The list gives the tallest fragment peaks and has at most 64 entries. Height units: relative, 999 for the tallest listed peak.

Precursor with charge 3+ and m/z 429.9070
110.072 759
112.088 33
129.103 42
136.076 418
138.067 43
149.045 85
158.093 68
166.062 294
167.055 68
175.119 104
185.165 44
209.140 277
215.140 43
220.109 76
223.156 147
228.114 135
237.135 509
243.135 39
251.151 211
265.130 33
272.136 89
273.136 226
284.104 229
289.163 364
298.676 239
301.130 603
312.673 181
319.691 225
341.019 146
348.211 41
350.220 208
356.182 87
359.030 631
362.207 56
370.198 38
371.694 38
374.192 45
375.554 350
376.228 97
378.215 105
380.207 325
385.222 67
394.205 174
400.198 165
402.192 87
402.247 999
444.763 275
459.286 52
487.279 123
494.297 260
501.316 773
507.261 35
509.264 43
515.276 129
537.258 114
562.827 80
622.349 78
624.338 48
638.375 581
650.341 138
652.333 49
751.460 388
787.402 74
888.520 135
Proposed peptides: {"YHVHLHVLGGR": 0.99}
Mods: none
Chemical formula: C59H90N20O13
Monoisotopic mass: 1286.6996 Da
Matched intensity: 72%
Backbone bonds with an ion: 9 of 10
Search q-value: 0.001
Source protein: Adenosine 5'-monophosphoramidase HINT1 (HINT1, P49773)
Species: Homo sapiens
Precursor neutral mass: 1286.699 Da
Ion assignments: 402.247 is y4 | 501.316 is y5 | 110.072 is imm. H | 301.130 is b2 | 638.375 is y6 | 237.135 is HV internal | 136.076 is imm. Y | 751.460 is y7 | 289.163 is y3 | 375.554 is y10+++ | 209.140 is HV-CO internal | 444.763 is y8++ | 494.297 is y9++ | 273.136 is a2 | 319.691 is y6++ | 251.151 is HL internal | 350.220 is VHL internal | 394.205 is b6++ | 400.198 is b3 | 223.156 is HL-CO internal | 650.341 is b5 | 888.520 is y8 | 487.279 is HVHL internal | 537.258 is b4 | 175.119 is y1 | 272.136 is y3-NH3 | 562.827 is y10++ | 622.349 is a5 | 787.402 is b6 | 158.093 is y1-NH3 | 385.222 is y4-NH3 | 374.192 is HVH internal | 509.264 is a4 | 112.088 is imm. R-NH3

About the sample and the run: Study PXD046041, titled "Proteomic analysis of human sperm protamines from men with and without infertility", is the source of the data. Sampled organism(s): Homo sapiens. The study assesses protamine isoforms and post-translational modifications in human sperm to find how they differ in infertile men with reduced sperm motility or low sperm count. Sperm from fertile normozoospermic men, infertile asthenozoospermic men and infertile oligoasthenoteratozoospermic men were analysed by top-down and bottom-up LC-MS. These bottom-up runs digest gel-isolated protamine bands with trypsin, chymotrypsin or elastase. Sample details: material: sperm; extract: acid-extracted protamines, gel bands of protamine 1 and 2. The peptides result from digestion with trypsin. Instrument | Orbitrap Fusion Lumos.